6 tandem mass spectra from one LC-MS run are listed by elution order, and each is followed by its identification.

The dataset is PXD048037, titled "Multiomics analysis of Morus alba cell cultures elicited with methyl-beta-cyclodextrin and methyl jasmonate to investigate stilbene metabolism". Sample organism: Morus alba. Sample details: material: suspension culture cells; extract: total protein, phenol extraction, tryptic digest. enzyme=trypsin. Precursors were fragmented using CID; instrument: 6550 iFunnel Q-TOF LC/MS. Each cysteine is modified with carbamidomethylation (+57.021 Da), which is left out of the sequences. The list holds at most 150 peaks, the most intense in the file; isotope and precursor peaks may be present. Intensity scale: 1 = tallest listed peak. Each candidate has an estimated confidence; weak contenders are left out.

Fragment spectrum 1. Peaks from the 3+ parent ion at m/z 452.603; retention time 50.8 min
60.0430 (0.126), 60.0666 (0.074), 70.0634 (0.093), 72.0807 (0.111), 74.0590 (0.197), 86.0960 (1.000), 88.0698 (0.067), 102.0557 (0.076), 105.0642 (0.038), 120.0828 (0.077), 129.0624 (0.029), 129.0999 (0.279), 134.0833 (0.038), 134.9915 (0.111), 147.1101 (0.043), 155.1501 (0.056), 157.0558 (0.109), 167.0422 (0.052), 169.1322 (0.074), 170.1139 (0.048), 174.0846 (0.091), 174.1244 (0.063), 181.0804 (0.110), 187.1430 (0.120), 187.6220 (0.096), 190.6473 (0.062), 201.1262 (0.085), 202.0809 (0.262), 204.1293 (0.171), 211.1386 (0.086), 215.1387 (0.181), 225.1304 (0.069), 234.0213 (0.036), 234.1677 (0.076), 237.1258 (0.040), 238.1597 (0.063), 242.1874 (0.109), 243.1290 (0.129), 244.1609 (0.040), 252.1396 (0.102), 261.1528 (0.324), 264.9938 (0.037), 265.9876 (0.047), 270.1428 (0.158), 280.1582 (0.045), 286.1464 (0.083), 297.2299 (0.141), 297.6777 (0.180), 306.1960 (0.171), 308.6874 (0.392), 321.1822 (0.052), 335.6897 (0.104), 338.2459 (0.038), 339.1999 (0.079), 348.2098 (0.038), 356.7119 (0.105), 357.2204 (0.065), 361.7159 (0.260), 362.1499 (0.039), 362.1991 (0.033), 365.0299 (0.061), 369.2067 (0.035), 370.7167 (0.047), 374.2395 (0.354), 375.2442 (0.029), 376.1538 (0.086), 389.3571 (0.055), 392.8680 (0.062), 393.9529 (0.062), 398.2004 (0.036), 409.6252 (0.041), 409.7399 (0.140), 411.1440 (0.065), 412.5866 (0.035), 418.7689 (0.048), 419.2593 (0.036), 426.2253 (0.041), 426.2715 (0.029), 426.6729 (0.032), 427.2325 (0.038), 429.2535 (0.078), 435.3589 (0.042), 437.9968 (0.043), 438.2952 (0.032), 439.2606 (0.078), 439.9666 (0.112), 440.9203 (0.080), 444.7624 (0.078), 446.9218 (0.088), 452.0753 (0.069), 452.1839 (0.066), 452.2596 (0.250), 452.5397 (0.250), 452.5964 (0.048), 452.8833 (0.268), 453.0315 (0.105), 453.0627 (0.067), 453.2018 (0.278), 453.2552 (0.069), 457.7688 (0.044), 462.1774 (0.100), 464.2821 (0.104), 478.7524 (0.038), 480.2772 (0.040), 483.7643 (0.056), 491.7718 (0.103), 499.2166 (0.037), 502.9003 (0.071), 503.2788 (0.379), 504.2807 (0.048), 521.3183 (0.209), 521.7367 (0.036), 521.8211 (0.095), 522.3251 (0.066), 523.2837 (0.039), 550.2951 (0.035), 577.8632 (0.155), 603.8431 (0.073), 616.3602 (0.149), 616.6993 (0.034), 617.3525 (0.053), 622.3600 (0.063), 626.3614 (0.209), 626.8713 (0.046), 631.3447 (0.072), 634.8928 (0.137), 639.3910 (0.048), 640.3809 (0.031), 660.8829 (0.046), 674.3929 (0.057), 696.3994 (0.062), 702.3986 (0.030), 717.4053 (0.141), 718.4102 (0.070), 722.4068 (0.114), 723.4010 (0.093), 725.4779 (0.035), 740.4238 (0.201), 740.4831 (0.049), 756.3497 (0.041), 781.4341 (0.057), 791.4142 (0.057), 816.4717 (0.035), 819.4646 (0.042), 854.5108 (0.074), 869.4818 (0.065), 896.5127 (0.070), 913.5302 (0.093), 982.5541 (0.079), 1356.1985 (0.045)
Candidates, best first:
  SNLKPVTLELGGK, very strong, 99%
Explained peaks: y1 147.1101, y1^2+ 74.0590, y2 204.1293, y3 261.1528, y4 374.2395, y4^2+ 187.6220, y5 503.2788, y5^2+ 252.1396, y6 616.3602, y6^2+ 308.6874, y7 717.4053, y8 816.4717, y9 913.5302, y10^2+ 521.3183, y11^2+ 577.8632, y12^2+ 634.8928, b2 202.0809, b6 639.3910, b7 740.4238, b7^2+ 370.7167, b9 982.5541, b9^2+ 491.7718, y1-18 129.0999, y4-17 357.2204, y9-17 896.5127, y12-17^2+ 626.3614, b4-17 426.2253, b5-17 523.2837, b6-17 622.3600, b7-18 722.4068, b7-17 723.4010, b7-18^2+ 361.7159, b7-17^2+ 362.1991, a1 60.0430, a2 174.0846, prec-17^3+ 446.9218, prec^3+ 452.5964, int(TL-28) 187.1430, int(TL) 215.1387, int(KPVT) 426.2715, Imm-P 70.0634, Imm-V 72.0807, Imm-L/I 86.0960, Imm-E 102.0557, y4 isotope 375.2442, y5 isotope 504.2807, y10^2+ isotope 521.8211, y10^2+ 2nd isotope 522.3251, y7 isotope 718.4102

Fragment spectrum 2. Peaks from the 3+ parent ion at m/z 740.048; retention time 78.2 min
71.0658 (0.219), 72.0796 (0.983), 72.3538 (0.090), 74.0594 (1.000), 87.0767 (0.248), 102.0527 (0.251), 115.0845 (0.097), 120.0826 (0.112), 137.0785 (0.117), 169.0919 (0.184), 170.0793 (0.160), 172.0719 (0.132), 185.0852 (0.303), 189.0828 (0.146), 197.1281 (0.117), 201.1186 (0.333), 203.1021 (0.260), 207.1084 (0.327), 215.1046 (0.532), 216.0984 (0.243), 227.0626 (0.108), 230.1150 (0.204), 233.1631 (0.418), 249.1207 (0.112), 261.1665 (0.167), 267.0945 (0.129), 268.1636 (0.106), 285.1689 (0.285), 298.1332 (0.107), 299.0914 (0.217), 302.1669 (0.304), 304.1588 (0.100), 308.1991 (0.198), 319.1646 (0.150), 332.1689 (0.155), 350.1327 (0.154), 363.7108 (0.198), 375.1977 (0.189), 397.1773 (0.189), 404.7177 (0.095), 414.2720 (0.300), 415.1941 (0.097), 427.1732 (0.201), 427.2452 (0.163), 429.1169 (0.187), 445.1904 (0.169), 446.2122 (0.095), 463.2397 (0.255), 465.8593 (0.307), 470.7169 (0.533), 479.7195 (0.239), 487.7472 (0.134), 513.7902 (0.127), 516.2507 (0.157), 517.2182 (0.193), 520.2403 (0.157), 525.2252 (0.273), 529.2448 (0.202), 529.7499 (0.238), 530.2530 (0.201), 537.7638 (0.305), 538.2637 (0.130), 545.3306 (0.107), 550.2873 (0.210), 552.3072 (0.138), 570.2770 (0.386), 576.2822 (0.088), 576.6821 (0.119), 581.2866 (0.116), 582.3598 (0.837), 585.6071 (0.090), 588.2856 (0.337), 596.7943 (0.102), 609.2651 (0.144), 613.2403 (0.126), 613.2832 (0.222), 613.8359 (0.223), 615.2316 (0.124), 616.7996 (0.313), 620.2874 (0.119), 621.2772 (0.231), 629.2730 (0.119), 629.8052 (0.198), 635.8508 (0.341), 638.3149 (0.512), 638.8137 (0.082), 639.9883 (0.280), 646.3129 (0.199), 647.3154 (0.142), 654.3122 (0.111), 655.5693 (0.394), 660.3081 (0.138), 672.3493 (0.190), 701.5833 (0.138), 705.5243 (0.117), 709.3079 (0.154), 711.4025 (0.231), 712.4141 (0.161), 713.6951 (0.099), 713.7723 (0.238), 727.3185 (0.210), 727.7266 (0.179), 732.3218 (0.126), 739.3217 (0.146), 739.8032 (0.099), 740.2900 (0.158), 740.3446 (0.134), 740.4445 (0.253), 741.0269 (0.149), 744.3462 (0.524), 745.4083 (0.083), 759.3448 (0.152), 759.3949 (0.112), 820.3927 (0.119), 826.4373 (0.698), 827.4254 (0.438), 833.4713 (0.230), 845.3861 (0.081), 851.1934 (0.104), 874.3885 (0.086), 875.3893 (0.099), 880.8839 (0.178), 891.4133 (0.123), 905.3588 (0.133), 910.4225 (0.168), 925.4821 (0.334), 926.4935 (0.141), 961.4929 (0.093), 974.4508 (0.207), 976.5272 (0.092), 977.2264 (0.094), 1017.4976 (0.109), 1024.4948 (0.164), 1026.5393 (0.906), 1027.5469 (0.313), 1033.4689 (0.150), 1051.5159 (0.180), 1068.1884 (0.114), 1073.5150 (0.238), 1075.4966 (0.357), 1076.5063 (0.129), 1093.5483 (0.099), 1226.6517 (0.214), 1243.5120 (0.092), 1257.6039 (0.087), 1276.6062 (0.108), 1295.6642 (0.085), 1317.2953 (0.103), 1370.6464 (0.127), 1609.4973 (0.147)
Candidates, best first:
  VDTNSNLFTTVTVDEPAPGLK, very strong, 99%
Explained peaks: y1^2+ 74.0594, y4 414.2720, y6 582.3598, y7 711.4025, y8 826.4373, y9 925.4821, y10 1026.5393, y12 1226.6517, y12^2+ 613.8359, b2 215.1046, b5 517.2182, b7 744.3462, b8 891.4133, y8-18^2+ 404.7177, y20-17^2+ 1051.5159, b3-18 298.1332, b7-17 727.3185, b8-17 874.3885, b9-18 974.4508, b10-18 1075.4966, b12-17 1276.6062, int(PGL) 268.1636, int(TTV) 302.1669, int(NLF) 375.1977, int(TVDE) 445.1904, Imm-V 72.0796, Imm-E 102.0527, Imm-F 120.0826, y9 isotope 926.4935, y10 isotope 1027.5469, b10-18 isotope 1076.5063

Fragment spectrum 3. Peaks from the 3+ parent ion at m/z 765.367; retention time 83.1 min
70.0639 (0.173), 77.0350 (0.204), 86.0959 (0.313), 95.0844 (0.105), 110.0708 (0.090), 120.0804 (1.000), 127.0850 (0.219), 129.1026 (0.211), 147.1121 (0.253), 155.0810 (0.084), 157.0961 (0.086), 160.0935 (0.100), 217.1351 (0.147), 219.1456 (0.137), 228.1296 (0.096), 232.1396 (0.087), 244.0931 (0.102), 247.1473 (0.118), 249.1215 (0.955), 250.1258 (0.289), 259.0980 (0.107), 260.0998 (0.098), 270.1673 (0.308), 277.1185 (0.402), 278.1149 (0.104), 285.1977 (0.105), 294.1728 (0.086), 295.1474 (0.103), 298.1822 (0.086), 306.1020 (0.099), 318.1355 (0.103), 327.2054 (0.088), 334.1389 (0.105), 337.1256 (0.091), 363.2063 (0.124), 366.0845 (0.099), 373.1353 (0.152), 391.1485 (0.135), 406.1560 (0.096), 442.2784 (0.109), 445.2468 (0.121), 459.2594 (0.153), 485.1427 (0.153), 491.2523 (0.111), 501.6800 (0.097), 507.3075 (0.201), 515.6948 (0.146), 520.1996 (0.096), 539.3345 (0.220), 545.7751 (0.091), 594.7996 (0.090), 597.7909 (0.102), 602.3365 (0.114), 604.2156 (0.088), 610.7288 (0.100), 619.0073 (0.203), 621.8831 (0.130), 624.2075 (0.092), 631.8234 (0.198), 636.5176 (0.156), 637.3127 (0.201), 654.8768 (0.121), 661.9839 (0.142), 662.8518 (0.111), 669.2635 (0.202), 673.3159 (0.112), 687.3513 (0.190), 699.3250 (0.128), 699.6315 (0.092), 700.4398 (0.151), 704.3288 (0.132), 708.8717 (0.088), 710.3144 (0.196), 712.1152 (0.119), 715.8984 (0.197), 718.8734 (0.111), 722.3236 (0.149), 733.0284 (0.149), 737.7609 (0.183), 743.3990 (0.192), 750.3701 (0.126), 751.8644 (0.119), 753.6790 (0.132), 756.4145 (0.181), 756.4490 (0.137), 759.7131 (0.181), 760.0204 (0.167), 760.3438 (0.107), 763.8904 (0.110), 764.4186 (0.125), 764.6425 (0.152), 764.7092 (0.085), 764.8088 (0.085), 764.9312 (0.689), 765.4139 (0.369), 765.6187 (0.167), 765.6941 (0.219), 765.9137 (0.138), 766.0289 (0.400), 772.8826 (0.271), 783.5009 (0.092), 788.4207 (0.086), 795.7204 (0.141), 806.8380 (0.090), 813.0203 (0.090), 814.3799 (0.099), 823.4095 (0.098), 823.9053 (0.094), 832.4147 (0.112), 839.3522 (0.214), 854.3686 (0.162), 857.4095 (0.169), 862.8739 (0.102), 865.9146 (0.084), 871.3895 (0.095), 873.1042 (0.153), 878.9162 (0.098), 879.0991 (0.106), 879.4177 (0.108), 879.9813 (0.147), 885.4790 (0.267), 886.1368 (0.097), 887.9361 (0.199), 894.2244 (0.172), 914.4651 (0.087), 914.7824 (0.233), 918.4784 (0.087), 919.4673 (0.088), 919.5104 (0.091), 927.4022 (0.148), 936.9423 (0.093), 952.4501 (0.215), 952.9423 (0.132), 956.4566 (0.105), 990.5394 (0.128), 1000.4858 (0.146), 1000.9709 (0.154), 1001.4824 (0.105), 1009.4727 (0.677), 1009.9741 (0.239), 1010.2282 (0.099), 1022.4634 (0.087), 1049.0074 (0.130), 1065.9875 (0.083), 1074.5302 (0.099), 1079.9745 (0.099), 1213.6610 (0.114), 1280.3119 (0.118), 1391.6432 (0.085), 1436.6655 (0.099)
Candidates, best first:
  FENEETNGTAHFLEHMIFK, strong, 90%
Explained peaks: y1 147.1121, y11^2+ 687.3513, y13^2+ 772.8826, y14^2+ 823.4095, y15^2+ 887.9361, y16^2+ 952.4501, y17^2+ 1009.4727, y17^3+ 673.3159, b2 277.1185, b4 520.1996, y1-18 129.1026, y15-18^2+ 878.9162, y17-17^2+ 1000.9709, a2 249.1215, int(ENE) 373.1353, Imm-L/I 86.0959, Imm-H 110.0708, Imm-F 120.0804, a2 isotope 250.1258, y14^2+ isotope 823.9053, y15-18^2+ isotope 879.4177, y17^2+ isotope 1009.9741

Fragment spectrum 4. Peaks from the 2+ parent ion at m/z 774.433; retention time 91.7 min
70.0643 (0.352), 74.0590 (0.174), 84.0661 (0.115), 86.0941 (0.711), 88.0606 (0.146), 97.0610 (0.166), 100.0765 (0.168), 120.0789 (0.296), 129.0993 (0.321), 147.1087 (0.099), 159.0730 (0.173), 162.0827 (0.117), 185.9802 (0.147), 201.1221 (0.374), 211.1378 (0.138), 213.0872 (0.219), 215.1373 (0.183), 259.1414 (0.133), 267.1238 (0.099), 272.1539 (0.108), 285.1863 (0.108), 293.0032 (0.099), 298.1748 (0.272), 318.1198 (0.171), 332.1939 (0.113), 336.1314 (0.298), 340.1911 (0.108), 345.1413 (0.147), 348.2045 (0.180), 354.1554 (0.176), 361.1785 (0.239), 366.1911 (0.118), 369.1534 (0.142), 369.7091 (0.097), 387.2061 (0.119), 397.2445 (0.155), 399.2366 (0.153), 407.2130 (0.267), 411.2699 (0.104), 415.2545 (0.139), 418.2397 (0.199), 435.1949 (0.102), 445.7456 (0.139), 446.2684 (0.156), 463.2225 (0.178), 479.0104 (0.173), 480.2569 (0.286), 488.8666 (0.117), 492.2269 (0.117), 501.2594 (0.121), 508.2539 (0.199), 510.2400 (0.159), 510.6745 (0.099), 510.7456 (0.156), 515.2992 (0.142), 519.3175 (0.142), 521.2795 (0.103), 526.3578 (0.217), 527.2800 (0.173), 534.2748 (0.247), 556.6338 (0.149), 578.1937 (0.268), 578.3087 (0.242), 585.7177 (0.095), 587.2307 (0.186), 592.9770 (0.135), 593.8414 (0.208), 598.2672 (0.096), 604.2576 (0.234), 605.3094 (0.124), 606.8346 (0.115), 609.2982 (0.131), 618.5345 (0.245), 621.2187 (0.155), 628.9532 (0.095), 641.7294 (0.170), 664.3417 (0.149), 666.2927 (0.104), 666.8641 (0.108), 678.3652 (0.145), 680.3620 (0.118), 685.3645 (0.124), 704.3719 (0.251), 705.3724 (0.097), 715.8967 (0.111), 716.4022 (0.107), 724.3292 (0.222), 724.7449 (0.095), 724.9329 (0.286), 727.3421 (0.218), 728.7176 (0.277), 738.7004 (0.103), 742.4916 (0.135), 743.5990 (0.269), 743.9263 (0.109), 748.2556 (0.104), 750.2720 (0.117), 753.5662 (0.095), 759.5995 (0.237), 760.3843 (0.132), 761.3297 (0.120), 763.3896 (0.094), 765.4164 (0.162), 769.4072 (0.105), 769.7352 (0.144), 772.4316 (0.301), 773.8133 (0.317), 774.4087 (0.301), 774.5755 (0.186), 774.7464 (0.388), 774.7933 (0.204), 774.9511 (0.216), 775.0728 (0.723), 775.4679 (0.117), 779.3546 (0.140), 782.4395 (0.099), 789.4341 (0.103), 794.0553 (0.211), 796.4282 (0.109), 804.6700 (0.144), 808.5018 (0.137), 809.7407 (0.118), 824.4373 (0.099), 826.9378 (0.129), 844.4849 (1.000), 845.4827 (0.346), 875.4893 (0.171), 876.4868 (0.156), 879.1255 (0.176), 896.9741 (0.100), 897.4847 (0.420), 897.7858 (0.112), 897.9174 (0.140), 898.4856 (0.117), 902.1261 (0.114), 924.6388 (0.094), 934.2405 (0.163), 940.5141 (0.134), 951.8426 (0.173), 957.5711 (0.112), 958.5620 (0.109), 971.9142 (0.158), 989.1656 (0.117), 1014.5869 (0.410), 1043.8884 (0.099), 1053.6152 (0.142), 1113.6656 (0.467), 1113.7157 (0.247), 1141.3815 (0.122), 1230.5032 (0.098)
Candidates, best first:
  MFGVVGIPVTSLATR, strong, 90%
Explained peaks: y8 844.4849, y9 957.5711, y10 1014.5869, y11 1113.6656, b3 336.1314, b4 435.1949, b5 534.2748, b7 704.3719, y2-17 259.1414, b3-18 318.1198, prec-18^2+ 765.4164, int(PVT) 298.1748, Imm-P 70.0643, Imm-T 74.0590, Imm-L/I 86.0941, Imm-F 120.0789, b7 isotope 705.3724, y8 isotope 845.4827

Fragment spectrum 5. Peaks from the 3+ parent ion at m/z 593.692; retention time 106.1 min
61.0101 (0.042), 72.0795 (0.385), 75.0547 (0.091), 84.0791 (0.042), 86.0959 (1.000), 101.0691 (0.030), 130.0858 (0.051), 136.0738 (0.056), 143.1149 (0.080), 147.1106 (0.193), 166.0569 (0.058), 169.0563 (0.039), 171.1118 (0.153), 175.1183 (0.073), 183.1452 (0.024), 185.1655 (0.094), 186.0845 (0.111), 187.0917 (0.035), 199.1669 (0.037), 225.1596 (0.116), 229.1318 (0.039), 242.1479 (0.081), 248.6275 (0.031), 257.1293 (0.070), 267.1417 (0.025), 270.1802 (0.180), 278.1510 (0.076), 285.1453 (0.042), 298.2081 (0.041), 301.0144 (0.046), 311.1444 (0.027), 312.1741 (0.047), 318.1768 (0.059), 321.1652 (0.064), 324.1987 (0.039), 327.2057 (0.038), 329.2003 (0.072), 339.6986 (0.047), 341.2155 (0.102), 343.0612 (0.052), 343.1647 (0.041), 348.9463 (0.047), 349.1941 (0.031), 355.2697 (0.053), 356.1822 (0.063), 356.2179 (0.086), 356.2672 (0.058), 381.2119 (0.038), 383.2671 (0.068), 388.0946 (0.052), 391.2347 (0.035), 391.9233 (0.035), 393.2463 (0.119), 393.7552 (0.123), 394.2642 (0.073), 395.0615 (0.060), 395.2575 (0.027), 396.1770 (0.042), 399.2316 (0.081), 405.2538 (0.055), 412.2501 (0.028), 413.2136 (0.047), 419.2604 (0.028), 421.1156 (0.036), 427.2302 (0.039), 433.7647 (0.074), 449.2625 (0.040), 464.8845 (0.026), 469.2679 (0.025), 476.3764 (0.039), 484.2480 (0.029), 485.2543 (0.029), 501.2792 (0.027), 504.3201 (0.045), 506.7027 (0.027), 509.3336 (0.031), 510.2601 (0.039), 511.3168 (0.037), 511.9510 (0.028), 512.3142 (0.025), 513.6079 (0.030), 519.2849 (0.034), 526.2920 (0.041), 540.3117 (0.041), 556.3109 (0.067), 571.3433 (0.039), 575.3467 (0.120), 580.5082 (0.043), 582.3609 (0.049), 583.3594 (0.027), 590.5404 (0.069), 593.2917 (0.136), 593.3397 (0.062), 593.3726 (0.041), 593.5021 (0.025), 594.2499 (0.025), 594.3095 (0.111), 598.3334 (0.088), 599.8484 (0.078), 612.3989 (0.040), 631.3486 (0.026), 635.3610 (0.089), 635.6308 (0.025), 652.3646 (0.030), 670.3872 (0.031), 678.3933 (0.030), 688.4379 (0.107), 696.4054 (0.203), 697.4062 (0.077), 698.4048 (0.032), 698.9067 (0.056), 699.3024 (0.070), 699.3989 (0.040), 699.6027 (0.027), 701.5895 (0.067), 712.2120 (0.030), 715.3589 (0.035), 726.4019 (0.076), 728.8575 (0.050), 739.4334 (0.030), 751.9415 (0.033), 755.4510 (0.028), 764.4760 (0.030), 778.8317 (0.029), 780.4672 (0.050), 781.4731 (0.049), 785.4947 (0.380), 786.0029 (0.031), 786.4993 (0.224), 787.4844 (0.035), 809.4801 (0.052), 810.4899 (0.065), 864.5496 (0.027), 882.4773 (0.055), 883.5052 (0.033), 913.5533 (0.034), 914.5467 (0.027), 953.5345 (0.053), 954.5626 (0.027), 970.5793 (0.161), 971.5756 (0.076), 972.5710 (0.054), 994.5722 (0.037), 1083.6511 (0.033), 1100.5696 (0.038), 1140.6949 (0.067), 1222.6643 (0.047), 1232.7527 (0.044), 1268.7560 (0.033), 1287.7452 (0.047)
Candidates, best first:
  VAVLGAAGGIGQPLALLMK, very strong, 99%
Explained peaks: y1 147.1106, y2 278.1510, y3 391.2347, y4 504.3201, y5 575.3467, y6 688.4379, y7 785.4947, y7^2+ 393.2463, y8 913.5533, y9 970.5793, y10 1083.6511, y11 1140.6949, y13 1268.7560, y14^2+ 670.3872, y15^2+ 698.9067, y16^2+ 755.4510, b2 171.1118, b3 270.1802, b4 383.2671, b6 511.3168, b7 582.3609, b9 696.4054, b10 809.4801, b12 994.5722, y1-17 130.0858, y9-17 953.5345, b9-18 678.3933, a2 143.1149, a4 355.2697, int(LGA) 242.1479, int(AVLG) 341.2155, Imm-V 72.0795, Imm-K-17 84.0791, Imm-L/I 86.0959, Imm-Q 101.0691, b7 isotope 583.3594, b9 isotope 697.4062, b9 2nd isotope 698.4048, y7 isotope 786.4993, y9 isotope 971.5756, y9 2nd isotope 972.5710

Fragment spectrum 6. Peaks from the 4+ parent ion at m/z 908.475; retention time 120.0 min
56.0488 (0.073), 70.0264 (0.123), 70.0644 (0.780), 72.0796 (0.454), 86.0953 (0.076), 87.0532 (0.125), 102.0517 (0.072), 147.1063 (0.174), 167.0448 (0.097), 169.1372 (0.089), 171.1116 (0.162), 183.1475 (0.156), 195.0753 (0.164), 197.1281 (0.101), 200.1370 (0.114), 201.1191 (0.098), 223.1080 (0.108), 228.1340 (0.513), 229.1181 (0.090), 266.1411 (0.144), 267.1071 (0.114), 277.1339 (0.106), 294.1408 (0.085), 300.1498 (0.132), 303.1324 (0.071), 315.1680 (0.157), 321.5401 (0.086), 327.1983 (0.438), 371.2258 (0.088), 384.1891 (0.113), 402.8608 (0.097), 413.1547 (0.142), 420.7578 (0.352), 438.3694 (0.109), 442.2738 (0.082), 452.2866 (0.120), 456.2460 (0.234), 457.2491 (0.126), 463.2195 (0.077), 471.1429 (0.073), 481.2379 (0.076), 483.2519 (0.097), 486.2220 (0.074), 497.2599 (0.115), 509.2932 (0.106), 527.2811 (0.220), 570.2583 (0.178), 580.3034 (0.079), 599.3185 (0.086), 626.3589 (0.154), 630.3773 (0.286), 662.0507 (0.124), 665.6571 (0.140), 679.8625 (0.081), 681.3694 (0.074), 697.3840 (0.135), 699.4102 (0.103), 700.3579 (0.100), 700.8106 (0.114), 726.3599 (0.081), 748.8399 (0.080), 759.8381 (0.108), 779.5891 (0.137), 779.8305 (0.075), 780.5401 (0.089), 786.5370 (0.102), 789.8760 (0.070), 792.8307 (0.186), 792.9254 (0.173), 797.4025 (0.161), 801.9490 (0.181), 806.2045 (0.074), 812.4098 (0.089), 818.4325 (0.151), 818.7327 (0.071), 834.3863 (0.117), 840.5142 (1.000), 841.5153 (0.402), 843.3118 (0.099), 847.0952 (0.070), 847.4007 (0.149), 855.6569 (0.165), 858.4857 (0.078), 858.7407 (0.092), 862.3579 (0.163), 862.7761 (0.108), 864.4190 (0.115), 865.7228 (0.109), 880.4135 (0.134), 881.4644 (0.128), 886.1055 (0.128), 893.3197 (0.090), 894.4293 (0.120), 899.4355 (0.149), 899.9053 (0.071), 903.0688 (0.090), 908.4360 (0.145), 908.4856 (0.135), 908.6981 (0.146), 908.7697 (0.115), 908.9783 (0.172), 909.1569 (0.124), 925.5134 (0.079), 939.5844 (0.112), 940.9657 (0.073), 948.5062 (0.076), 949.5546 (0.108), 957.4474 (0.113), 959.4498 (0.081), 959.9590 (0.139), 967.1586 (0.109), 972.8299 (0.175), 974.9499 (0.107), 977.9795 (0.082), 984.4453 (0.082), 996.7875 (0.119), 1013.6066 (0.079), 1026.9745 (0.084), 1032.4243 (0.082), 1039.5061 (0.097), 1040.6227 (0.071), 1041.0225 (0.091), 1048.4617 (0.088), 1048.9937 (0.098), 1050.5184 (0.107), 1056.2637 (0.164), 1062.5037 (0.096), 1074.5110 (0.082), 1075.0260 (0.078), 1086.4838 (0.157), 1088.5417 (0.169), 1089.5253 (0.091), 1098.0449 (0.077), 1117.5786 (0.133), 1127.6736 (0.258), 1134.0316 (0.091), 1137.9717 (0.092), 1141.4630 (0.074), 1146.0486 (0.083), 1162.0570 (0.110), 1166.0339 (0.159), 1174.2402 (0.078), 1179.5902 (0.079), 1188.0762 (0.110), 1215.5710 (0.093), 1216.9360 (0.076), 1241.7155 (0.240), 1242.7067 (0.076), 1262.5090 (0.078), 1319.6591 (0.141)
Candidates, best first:
  NLVEAVADNCPDAFIHIISNPVNSTVPIAAEVLK, strong, 90%
Explained peaks: y6 630.3773, y8 840.5142, y8^2+ 420.7578, y9 939.5844, y10 1040.6227, y11 1127.6736, y12 1241.7155, b2 228.1340, b3 327.1983, b4 456.2460, b5 527.2811, b6 626.3589, b7 697.3840, b8 812.4098, b10 1086.4838, b21^2+ 1146.0486, b20-18^2+ 1088.5417, a2 200.1370, int(ISN) 315.1680, Imm-P 70.0644, Imm-V 72.0796, Imm-L/I 86.0953, b4 isotope 457.2491, y8 isotope 841.5153